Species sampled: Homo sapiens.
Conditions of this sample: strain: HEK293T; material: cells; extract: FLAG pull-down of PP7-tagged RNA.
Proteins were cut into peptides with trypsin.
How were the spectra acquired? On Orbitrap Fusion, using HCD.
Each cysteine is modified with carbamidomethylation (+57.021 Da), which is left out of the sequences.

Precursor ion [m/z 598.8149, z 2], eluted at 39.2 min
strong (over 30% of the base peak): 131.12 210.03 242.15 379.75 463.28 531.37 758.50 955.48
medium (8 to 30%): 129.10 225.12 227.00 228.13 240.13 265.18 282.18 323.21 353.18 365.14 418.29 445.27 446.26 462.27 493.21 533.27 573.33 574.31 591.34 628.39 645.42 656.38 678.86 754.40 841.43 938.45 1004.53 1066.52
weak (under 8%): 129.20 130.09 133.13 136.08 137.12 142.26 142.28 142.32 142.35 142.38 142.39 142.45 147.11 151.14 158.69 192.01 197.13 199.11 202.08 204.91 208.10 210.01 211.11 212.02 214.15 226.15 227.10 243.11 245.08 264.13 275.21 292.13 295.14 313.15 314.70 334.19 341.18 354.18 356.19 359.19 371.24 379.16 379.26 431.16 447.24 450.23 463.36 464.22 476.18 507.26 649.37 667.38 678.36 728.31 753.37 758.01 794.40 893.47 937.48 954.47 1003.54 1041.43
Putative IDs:
#1 LQNSYQPTNK[+4.0251] (99%)
Error: +1.5 ppm | Share of listed intensity explained: 37% | Backbone bonds with an ion: 7 of 9 | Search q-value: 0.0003 | From protein: Probable ATP-dependent RNA helicase DDX46 (DDX46, Q7L014) | Organism: Homo sapiens
Assignments: 151.14: y1; 265.18: y2; 463.28: y4; 591.34: y5; 754.40: y6; 841.43: y7; 955.48: y8; 242.15: b2; 356.19: b3; 133.13: y1-H2O; 445.27: y4-H2O; 446.26: y4-NH3; 573.33: y5-H2O; 574.31: y5-NH3; 937.48: y8-H2O; 938.45: y8-NH3; 533.27: y9-H2O++; 225.12: b2-NH3; 214.15: a2; 295.14: int(PTN-H2O); 313.15: int(PTN); 365.14: int(NSY); 379.16: int(SYQ); 493.21: int(QNSY); 136.08: imm. Y